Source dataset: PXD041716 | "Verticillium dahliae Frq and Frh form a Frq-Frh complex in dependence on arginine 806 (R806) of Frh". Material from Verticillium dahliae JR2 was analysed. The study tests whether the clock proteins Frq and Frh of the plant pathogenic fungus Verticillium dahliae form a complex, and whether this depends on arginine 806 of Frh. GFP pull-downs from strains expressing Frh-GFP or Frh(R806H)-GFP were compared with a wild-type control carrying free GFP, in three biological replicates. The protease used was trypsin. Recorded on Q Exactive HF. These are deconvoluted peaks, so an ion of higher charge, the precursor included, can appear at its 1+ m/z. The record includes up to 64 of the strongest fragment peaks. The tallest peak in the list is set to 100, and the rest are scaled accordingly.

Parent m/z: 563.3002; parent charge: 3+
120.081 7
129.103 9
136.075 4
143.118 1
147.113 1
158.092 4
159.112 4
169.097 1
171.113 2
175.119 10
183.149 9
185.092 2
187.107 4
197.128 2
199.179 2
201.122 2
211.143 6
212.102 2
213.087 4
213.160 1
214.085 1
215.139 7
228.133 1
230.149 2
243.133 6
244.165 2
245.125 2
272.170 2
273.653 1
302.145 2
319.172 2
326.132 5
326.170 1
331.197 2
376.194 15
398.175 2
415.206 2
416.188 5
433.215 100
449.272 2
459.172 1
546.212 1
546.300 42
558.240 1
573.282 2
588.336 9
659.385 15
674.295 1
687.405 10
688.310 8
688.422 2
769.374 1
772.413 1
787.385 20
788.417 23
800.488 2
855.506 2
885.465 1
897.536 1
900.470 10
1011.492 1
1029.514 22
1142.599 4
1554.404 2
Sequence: TKDDIDVIEILGGGSR
Certainty: 98%
Error: -0.0 ppm; Matched intensity: 74%; Precursor neutral mass: 1686.879 Da; Specificity: one end was not made by the enzyme; Residues the ladder does not order: T1-K2, D3-I5, G14-S15
Peak annotations: {"433.215": "y5", "546.300": "y6", "788.417": "y8", "1029.514": "b9", "787.385": "b7", "659.385": "y7", "376.194": "y4", "900.470": "b8", "175.119": "y1", "688.310": "b6", "215.139": "internal-IE-CO", "243.133": "internal-IE", "416.188": "y5-NH3", "158.092": "y1-NH3", "1142.599": "b10", "415.206": "y5-H2O", "171.113": "internal-LG", "302.145": "y3-NH3", "245.125": "y2-NH3", "230.149": "b2", "319.172": "y3", "573.282": "b5", "459.172": "internal-DDID", "143.118": "internal-LG-CO", "769.374": "b7-H2O", "1011.492": "b9-H2O", "273.653": "y6^2", "228.133": "internal-LGG", "213.160": "internal-VI"}